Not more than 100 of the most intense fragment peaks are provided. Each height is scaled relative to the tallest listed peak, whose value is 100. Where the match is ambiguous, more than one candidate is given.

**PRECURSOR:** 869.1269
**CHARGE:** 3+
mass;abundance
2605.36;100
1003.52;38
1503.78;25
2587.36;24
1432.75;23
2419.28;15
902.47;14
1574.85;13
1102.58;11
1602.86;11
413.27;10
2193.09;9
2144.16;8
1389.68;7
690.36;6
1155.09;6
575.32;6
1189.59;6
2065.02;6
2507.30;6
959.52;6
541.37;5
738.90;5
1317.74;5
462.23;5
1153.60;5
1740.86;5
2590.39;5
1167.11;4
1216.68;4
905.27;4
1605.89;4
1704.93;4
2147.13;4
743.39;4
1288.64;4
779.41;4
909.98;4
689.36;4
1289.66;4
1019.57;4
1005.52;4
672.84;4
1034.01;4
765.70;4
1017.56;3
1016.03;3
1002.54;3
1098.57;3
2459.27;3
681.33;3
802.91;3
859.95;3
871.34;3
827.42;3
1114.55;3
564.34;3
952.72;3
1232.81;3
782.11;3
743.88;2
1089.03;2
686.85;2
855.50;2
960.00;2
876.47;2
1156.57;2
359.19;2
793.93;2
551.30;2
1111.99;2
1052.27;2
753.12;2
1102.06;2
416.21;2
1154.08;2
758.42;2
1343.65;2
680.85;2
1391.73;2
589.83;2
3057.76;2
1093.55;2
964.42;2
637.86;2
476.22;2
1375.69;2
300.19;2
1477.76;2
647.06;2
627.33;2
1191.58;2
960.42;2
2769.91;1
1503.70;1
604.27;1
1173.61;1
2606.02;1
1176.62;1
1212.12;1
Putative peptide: VSIIKPGC(cam)FK(hib)TDAVTNVNLWEK
Estimated confidence: 90%
Modifications: carbamidomethylation on C8 and hydroxyisobutyrylation on K10
Molecular formula: C118H189N29O35S
Precursor error: -1.3 ppm
Explained intensity: 61%
Cleavages seen: 15 of 21
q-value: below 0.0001
Taxon: Mus musculus
Precursor neutral mass: 2604.359 Da
What each peak is: 2605.36 prec | 1003.52 y8 | 1503.78 b13 | 1432.75 b12 | 2419.28 y20 | 902.47 y7 | 1574.85 a14 | 1102.58 y9 | 1602.86 b14 | 413.27 b4 | 2193.09 y18 | 2144.16 b19 | 1389.68 y12 | 575.32 y4 | 2065.02 y17 | 541.37 b5 | 1317.74 b11 | 462.23 y3 | 1153.60 y19 2+ | 1216.68 b10 | 743.39 b13-H2O 2+ | 1288.64 y11 | 689.36 y5 | 1016.03 b18 2+ | 1002.54 b9 | 2459.27 b21 | 743.88 b13-NH3 2+ | 686.85 y12-NH3 2+ | 300.19 b3 | 1173.61 y10

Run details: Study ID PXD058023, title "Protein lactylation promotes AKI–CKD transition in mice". Source organism: Mus musculus. Recorded for this sample: material: kidney. The protein sample was treated with trypsin for digestion. MS/MS acquired on timsTOF Pro. Note that fragments of known charge are reported as if singly charged.